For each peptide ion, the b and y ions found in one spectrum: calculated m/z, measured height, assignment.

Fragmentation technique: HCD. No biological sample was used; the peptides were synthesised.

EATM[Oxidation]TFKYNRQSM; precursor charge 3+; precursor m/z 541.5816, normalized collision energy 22
m=150.058 i=24.0 (y1)
m=201.087 i=5.0 (b2)
m=237.090 i=13.0 (y2)
m=399.682 i=8.0 (y6^2+)
m=463.729 i=31.0 (y7^2+)
m=521.250 i=10.0 (y4)
m=537.263 i=50.0 (y8^2+)
m=587.787 i=100.0 (y9^2+)
m=635.293 i=19.0 (y5)
m=661.305 i=47.0 (y10^2+)
m=711.829 i=59.0 (y11^2+)
m=737.343 i=4.0 (b12^2+)
m=747.347 i=10.0 (y12^2+)
m=798.356 i=17.0 (y6)

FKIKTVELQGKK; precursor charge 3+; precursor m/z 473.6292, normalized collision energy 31
m=147.113 i=25.0 (y1)
m=275.208 i=32.0 (y2)
m=276.171 i=52.0 (b2)
m=287.190 i=8.0 (y5^2+)
m=309.702 i=3.0 (b5^2+)
m=332.229 i=15.0 (y3)
m=351.711 i=2.0 (y6^2+)
m=359.237 i=2.0 (b6^2+)
m=389.255 i=23.0 (b3)
m=401.245 i=15.0 (y7^2+)
m=423.758 i=5.0 (b7^2+)
m=460.288 i=21.0 (y4)
m=480.300 i=4.0 (b8^2+)
m=515.816 i=24.0 (y9^2+)
m=517.350 i=5.0 (b4)
m=572.358 i=42.0 (y10^2+)
m=573.372 i=46.0 (y5)
m=618.397 i=3.0 (b5)
m=636.406 i=24.0 (y11^2+)
m=702.414 i=100.0 (y6)
m=717.466 i=72.0 (b6)
m=801.483 i=8.0 (y7)
m=846.508 i=6.0 (b7)
m=902.531 i=18.0 (y8)
m=959.592 i=3.0 (b8)
m=1030.625 i=3.0 (y9)

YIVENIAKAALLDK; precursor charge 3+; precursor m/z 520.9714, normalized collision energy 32
m=147.113 i=11.0 (y1)
m=262.140 i=19.0 (y2)
m=277.155 i=18.0 (b2)
m=375.224 i=8.0 (y3)
m=376.223 i=2.0 (b3)
m=379.742 i=1.0 (y7^2+)
m=415.261 i=1.0 (y8^2+)
m=471.803 i=2.0 (y9^2+)
m=488.308 i=5.0 (y4)
m=528.824 i=20.0 (y10^2+)
m=559.345 i=7.0 (y5)
m=593.346 i=26.0 (y11^2+)
m=593.845 i=13.0 (b11^2+)
m=619.309 i=1.0 (b5)
m=630.382 i=17.0 (y6)
m=642.880 i=100.0 (y12^2+)
m=699.422 i=18.0 (y13^2+)
m=758.477 i=15.0 (y7)
m=829.514 i=34.0 (y8)
m=942.598 i=7.0 (y9)
m=1056.641 i=11.0 (y10)
m=1185.684 i=4.0 (y11)
m=1186.683 i=2.0 (b11)

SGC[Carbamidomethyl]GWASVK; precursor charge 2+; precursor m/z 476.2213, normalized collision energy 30
m=145.061 i=23.0 (b2)
m=147.113 i=20.0 (y1)
m=246.181 i=8.0 (y2)
m=305.091 i=15.0 (b3)
m=333.213 i=23.0 (y3)
m=362.113 i=2.0 (b4)
m=404.195 i=36.0 (y7^2+)
m=404.250 i=27.0 (y4)
m=432.705 i=3.0 (y8^2+)
m=548.192 i=2.0 (b5)
m=590.330 i=21.0 (y5)
m=619.229 i=2.0 (b6)
m=647.351 i=100.0 (y6)
m=807.382 i=37.0 (y7)
m=864.403 i=17.0 (y8)

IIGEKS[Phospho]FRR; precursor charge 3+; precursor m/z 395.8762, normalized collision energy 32
m=175.119 i=100.0 (y1)
m=227.175 i=19.0 (b2)
m=239.648 i=18.0 (y3^2+)
m=331.220 i=5.0 (y2)
m=387.195 i=3.0 (y5^2+)
m=478.288 i=48.0 (y3)
m=480.227 i=9.0 (y7^2+)
m=536.769 i=4.0 (y8^2+)
m=645.287 i=4.0 (y4)

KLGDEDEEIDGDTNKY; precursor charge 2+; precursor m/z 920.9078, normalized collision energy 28
m=182.081 i=11.6 (y1)
m=242.186 i=27.9 (b2)
m=299.208 i=16.3 (b3)
m=310.176 i=79.1 (y2)
m=414.235 i=55.8 (b4)
m=424.219 i=27.9 (y3)
m=525.267 i=51.2 (y4)
m=543.277 i=16.3 (b5)
m=640.294 i=14.0 (y5)
m=658.304 i=51.2 (b6)
m=697.315 i=100.0 (y6)
m=709.302 i=11.6 (b13^2+)
m=787.347 i=32.6 (b7)
m=812.342 i=55.8 (y7)
m=830.371 i=32.6 (b15^2+)
m=916.389 i=55.8 (b8)
m=925.426 i=27.9 (y8)
m=1029.474 i=83.8 (b9)
m=1054.469 i=14.0 (y9)
m=1144.500 i=86.1 (b10)
m=1183.511 i=20.9 (y10)
m=1201.522 i=11.6 (b11)
m=1298.538 i=18.6 (y11)
m=1316.549 i=55.8 (b12)
m=1531.639 i=14.0 (b14)

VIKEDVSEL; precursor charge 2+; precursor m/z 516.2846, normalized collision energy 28
m=132.102 i=74.0 (y1)
m=213.160 i=28.0 (b2)
m=261.145 i=11.0 (y2)
m=341.255 i=2.0 (b3)
m=342.700 i=2.0 (b6^2+)
m=348.177 i=11.0 (y3)
m=386.216 i=5.0 (b7^2+)
m=450.737 i=9.0 (b8^2+)
m=470.297 i=5.0 (b4)
m=585.324 i=19.0 (b5)
m=684.393 i=36.0 (b6)
m=691.314 i=1.0 (y6)
m=771.425 i=33.0 (b7)
m=819.409 i=100.0 (y7)
m=900.467 i=48.0 (b8)
m=932.494 i=21.0 (y8)

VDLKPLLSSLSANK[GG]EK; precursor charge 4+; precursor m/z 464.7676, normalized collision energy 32
m=147.113 i=16.0 (y1)
m=215.103 i=42.0 (b2)
m=259.650 i=2.0 (y3^2+)
m=276.155 i=27.0 (y2)
m=316.672 i=4.0 (y4^2+)
m=328.187 i=9.0 (b3)
m=333.713 i=2.0 (b6^2+)
m=352.190 i=4.0 (y5^2+)
m=390.255 i=8.0 (b7^2+)
m=395.706 i=10.0 (y6^2+)
m=433.771 i=4.0 (b8^2+)
m=452.248 i=6.0 (y7^2+)
m=456.282 i=5.0 (b4)
m=477.287 i=3.0 (b9^2+)
m=495.764 i=2.0 (y8^2+)
m=518.293 i=55.0 (y3)
m=539.280 i=2.0 (y9^2+)
m=553.334 i=5.0 (b5)
m=577.345 i=3.0 (b11^2+)
m=632.336 i=76.0 (y4)
m=666.419 i=37.0 (b6)
m=700.891 i=5.0 (y12^2+)
m=703.373 i=54.0 (y5)
m=764.938 i=1.0 (y13^2+)
m=779.503 i=14.0 (b7)
m=790.405 i=100.0 (y6)
m=866.535 i=7.0 (b8)
m=903.489 i=12.0 (y7)
m=953.567 i=14.0 (b9)
m=990.521 i=6.0 (y8)
m=1077.553 i=6.0 (y9)
m=1190.638 i=3.0 (y10)

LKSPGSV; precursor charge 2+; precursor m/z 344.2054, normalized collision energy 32
m=118.086 i=91.0 (y1)
m=205.118 i=43.0 (y2)
m=242.186 i=28.0 (b2)
m=262.140 i=8.0 (y3)
m=329.218 i=23.0 (b3)
m=359.193 i=100.0 (y4)
m=446.225 i=25.0 (y5)
m=483.293 i=10.0 (b5)
m=570.325 i=9.0 (b6)
m=574.320 i=73.0 (y6)

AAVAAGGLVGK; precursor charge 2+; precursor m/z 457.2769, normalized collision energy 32
m=143.081 i=36.0 (b2)
m=147.113 i=3.0 (y1)
m=204.134 i=23.0 (y2)
m=242.150 i=44.0 (b3)
m=301.187 i=1.0 (y7^2+)
m=303.203 i=25.0 (y3)
m=313.187 i=13.0 (b4)
m=336.706 i=2.0 (y8^2+)
m=384.224 i=3.0 (b5)
m=386.240 i=2.0 (y9^2+)
m=416.287 i=3.0 (y4)
m=473.308 i=6.0 (y5)
m=530.330 i=41.0 (y6)
m=601.367 i=75.0 (y7)
m=672.404 i=100.0 (y8)
m=771.472 i=21.0 (y9)
m=842.509 i=2.0 (y10)

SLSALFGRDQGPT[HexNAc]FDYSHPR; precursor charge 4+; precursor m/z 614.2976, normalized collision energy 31
m=175.119 i=3.0 (y1)
m=201.123 i=100.0 (b2)
m=272.172 i=30.0 (y2)
m=288.155 i=16.0 (b3)
m=330.167 i=11.0 (y5^2+)
m=359.193 i=12.0 (b4)
m=409.231 i=14.0 (y3)
m=461.214 i=14.0 (y7^2+)
m=472.277 i=5.0 (b5)
m=496.263 i=13.0 (y4)
m=659.326 i=54.0 (y5)
m=774.353 i=31.0 (y6)
m=918.419 i=13.0 (y14^2+)
m=921.421 i=17.0 (y7)
m=991.953 i=18.0 (y15^2+)
m=1023.476 i=6.0 (b17^2+)
m=1048.495 i=5.0 (y16^2+)

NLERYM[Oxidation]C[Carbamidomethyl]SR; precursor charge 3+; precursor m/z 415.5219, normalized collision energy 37
m=175.119 i=55.6 (y1)
m=211.594 i=2.8 (y3^2+)
m=228.134 i=5.6 (b2)
m=262.151 i=58.3 (y2)
m=422.182 i=100.0 (y3)
m=444.694 i=38.9 (y6^2+)
m=509.216 i=61.1 (y7^2+)
m=565.758 i=5.6 (y8^2+)
m=569.217 i=11.1 (y4)
m=732.280 i=8.3 (y5)